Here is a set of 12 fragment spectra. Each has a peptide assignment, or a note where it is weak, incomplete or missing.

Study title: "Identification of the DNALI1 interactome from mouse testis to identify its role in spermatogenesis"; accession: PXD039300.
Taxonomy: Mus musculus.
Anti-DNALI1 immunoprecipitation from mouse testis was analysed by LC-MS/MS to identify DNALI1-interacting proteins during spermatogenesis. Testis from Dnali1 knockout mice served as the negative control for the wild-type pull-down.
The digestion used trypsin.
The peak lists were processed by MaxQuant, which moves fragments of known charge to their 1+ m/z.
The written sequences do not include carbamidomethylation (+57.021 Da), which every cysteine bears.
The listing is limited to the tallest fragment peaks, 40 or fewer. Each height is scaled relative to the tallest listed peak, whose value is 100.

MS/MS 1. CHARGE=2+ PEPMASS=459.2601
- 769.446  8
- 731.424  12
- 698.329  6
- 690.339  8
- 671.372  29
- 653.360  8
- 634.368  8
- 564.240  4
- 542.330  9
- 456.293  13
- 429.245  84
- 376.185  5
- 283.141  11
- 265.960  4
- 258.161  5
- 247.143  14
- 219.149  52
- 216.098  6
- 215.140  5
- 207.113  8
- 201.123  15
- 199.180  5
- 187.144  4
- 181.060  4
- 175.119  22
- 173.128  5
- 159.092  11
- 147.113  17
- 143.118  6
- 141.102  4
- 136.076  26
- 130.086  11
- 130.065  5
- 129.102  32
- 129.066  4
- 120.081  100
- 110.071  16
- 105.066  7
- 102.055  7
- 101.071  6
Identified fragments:
y1	147.113
y4	429.245
y5	542.330
y6	671.372
b2	247.143
b3	376.185
y1-H2O	129.102
y1-NH3	130.086
y6-H2O	653.360
a2	219.149
int(PGQ)	283.141
immonium Q	101.071
immonium E	102.055
immonium F	120.081
Candidates:
1. FVEIPGQK - 65%

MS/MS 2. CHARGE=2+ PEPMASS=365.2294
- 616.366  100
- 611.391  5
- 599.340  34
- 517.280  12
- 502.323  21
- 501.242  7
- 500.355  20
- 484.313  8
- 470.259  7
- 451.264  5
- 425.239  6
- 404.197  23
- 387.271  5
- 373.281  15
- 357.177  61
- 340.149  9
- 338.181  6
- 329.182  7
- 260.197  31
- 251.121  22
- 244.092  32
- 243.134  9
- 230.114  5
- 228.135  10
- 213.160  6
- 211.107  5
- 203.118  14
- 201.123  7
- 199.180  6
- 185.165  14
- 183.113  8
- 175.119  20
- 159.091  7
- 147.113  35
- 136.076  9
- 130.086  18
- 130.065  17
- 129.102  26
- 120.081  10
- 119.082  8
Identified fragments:
y1	147.113
y2	260.197
y3	373.281
b4	357.177
b5	470.259
y1-H2O	129.102
y1-NH3	130.086
a4	329.182
Candidates:
1. GIADLLK - 35%

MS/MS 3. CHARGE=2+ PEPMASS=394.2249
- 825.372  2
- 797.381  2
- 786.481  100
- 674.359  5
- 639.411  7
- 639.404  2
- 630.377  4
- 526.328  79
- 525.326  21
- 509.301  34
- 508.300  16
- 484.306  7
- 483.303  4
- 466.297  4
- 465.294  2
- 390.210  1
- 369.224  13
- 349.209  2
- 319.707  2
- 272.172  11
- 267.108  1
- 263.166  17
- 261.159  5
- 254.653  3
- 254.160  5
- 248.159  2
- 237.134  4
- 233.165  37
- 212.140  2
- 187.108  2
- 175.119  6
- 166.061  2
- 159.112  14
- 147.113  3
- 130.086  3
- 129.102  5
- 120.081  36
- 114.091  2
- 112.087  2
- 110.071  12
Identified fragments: none made
Candidates: no peptide assigned

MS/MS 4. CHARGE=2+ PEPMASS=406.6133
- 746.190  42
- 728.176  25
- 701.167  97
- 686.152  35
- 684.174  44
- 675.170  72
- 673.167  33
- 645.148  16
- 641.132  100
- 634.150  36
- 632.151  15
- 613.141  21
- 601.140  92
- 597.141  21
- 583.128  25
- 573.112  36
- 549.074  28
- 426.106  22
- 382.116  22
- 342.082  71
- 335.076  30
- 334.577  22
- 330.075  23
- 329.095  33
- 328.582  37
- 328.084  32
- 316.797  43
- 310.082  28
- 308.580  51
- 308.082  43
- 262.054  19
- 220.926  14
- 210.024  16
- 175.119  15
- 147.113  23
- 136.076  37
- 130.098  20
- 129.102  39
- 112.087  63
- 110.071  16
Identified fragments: none made
Candidates: no peptide assigned

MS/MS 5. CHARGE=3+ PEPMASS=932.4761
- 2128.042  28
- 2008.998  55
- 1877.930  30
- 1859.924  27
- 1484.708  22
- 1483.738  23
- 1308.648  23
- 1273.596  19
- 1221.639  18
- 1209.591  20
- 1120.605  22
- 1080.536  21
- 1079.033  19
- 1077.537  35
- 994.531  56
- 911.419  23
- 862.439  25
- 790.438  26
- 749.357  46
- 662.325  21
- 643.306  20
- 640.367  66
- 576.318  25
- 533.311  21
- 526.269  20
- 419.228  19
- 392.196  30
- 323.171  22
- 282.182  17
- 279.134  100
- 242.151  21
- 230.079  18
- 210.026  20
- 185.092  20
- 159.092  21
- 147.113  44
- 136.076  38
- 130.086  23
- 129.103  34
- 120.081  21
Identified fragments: none made
Candidates: unidentified

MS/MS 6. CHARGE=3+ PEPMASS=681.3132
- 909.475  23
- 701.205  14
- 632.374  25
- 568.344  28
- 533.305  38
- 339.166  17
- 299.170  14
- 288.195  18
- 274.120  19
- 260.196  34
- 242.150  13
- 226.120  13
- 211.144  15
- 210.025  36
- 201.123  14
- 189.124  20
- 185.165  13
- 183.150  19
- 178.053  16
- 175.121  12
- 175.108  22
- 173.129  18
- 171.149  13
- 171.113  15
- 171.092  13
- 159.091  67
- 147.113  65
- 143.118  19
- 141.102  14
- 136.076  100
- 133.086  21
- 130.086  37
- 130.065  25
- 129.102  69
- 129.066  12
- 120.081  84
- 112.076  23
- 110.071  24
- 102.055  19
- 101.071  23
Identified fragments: none made
Candidates: unassigned

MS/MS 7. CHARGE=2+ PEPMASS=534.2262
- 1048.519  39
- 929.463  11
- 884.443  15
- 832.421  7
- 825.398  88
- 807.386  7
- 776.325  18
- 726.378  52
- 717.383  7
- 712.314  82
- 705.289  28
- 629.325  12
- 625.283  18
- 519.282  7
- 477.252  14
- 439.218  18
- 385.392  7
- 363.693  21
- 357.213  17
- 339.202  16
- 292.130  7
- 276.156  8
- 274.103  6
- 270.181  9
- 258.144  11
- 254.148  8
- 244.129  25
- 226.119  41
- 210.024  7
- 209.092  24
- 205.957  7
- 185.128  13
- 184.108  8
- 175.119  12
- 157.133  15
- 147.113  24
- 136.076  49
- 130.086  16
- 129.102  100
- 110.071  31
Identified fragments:
y1	147.113
y6	705.289
y7	776.325
b3	292.130
y1-H2O	129.102
y1-NH3	130.086
immonium Y	136.076
Candidates:
1. AGYAGEDCPK - 70%

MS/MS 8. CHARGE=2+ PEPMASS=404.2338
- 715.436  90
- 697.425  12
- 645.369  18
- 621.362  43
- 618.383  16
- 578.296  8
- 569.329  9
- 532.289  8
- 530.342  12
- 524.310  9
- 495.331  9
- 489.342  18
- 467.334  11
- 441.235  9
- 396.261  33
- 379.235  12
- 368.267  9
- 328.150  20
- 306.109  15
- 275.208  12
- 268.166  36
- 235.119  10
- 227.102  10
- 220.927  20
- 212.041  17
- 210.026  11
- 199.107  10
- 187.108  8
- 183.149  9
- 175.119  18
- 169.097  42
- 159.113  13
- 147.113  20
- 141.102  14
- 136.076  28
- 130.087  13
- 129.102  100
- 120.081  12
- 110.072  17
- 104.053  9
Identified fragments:
y1	147.113
y4	524.310
y5	621.362
b2	187.108
y1-H2O	129.102
y1-NH3	130.087
b2-H2O	169.097
a2	159.113
immonium Y	136.076
Candidates:
1. VSPTLYK - 45%

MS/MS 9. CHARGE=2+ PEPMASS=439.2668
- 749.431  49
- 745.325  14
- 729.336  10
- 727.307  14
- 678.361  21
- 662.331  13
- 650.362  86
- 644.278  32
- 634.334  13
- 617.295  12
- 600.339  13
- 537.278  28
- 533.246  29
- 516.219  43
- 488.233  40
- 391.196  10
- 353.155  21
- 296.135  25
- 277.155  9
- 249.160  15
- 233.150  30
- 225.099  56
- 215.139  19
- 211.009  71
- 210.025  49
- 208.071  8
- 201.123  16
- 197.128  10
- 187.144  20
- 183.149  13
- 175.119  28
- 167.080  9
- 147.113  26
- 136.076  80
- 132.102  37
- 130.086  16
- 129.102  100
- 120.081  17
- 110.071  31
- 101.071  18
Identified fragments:
y1	175.119
y4	537.278
y5	650.362
y6	749.431
immonium F	120.081
Candidates:
1. KVITFNR - 85%
Elemental formula: C40H68N12O10; Calculated mass: 876.5181 Da; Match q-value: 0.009; Order not fixed by the main ion series: T4-N6

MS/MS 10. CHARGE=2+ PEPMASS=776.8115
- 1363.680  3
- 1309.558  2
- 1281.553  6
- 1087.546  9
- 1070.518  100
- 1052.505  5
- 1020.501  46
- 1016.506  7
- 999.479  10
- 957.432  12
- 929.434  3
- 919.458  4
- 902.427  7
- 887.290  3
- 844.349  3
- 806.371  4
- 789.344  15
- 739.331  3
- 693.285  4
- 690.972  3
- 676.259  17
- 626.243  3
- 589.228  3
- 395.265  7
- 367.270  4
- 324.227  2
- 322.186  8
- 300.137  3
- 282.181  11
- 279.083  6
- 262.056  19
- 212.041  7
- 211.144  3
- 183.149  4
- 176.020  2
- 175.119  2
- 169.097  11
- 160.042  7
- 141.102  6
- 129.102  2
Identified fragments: none made
Candidates: unidentified

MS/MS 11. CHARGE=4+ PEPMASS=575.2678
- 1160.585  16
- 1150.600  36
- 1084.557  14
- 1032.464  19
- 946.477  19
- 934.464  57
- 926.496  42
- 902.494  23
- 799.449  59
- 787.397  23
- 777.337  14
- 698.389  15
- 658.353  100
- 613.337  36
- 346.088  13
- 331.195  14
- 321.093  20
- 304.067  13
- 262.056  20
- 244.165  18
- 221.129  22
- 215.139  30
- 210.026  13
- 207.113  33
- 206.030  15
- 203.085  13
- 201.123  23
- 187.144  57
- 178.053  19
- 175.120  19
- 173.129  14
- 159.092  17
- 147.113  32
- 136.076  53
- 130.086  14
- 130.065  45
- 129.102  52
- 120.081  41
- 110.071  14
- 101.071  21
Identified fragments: none made
Candidates: no reliable match

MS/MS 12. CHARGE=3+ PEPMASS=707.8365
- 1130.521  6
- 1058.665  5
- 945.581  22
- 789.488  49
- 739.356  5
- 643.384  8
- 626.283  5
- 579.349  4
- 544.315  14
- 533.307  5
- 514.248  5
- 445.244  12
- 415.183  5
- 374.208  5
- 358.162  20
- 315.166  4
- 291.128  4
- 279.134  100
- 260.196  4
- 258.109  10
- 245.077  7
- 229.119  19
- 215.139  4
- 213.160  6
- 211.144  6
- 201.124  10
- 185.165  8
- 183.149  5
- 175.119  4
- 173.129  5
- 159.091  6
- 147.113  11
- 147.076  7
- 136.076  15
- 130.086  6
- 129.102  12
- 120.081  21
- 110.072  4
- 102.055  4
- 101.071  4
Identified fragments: none made
Candidates: unassigned